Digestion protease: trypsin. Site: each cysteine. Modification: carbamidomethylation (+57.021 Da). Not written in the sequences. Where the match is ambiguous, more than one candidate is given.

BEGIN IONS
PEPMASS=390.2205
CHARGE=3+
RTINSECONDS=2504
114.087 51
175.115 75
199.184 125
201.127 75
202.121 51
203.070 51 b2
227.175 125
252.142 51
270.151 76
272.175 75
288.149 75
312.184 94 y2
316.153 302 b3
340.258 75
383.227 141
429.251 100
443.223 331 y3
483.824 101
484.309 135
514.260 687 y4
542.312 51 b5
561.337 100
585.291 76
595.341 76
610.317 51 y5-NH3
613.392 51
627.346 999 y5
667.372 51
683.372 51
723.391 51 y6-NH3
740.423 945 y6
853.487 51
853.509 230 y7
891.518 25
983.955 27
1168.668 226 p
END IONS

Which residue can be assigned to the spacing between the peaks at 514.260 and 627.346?
gap=113.086; residue=leucine or isoleucine (L/I); residue mass=113.084

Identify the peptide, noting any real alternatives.
SDIIILAMHR
How sure: 0.99
Alternative assignments: -

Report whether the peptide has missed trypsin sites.
Count: 0.

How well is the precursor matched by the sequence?
theoretical_mz=390.2217; error=-3.2 ppm.

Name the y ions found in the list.
y2, y3, y4, y5, y6 and y7.

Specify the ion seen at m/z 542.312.
Assignment for m/z 542.312: b5, i.e. the first 5 residues (SDIII), charge 1+.